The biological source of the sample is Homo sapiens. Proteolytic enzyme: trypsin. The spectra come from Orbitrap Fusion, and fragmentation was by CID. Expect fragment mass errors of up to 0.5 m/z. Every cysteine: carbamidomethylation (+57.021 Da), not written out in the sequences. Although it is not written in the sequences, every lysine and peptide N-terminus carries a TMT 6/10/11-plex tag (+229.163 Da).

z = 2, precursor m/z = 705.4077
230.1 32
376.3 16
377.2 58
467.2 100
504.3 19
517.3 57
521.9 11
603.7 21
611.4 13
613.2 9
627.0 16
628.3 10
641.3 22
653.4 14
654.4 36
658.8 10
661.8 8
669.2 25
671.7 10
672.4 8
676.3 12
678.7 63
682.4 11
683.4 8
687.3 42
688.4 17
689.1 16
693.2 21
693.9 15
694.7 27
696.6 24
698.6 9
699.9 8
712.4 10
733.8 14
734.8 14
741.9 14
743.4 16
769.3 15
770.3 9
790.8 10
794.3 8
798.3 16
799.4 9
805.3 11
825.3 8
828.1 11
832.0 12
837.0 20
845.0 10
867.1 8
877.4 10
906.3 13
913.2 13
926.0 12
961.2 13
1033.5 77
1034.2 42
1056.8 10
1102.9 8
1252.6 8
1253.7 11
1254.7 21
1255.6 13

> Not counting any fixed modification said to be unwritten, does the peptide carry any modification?
Modifications to report: none.

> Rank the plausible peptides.
FPHSAHQK (99%)

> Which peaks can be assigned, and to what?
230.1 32 ?
376.3 16 y1
377.2 58 b1
467.2 100 ?
504.3 19 y2
517.3 57 y7++
521.9 11 ?
603.7 21 ?
611.4 13 b3
613.2 9 ?
627.0 16 ?
628.3 10 ?
641.3 22 y3
653.4 14 ?
654.4 36 ?
658.8 10 ?
661.8 8 ?
669.2 25 ?
671.7 10 ?
672.4 8 ?
676.3 12 ?
678.7 63 ?
682.4 11 ?
683.4 8 ?
687.3 42 ?
688.4 17 ?
689.1 16 ?
693.2 21 ?
693.9 15 ?
694.7 27 ?
696.6 24 precursor-H2O++
698.6 9 ?
699.9 8 ?
712.4 10 y4
733.8 14 ?
734.8 14 ?
741.9 14 ?
743.4 16 ?
769.3 15 b5
770.3 9 b5 isotope
790.8 10 ?
794.3 8 ?
798.3 16 ?
799.4 9 y5
805.3 11 ?
825.3 8 ?
828.1 11 ?
832.0 12 ?
837.0 20 ?
845.0 10 ?
867.1 8 ?
877.4 10 ?
906.3 13 b6
913.2 13 ?
926.0 12 ?
961.2 13 ?
1033.5 77 y7
1034.2 42 ?
1056.8 10 ?
1102.9 8 ?
1252.6 8 ?
1253.7 11 ?
1254.7 21 ?
1255.6 13 ?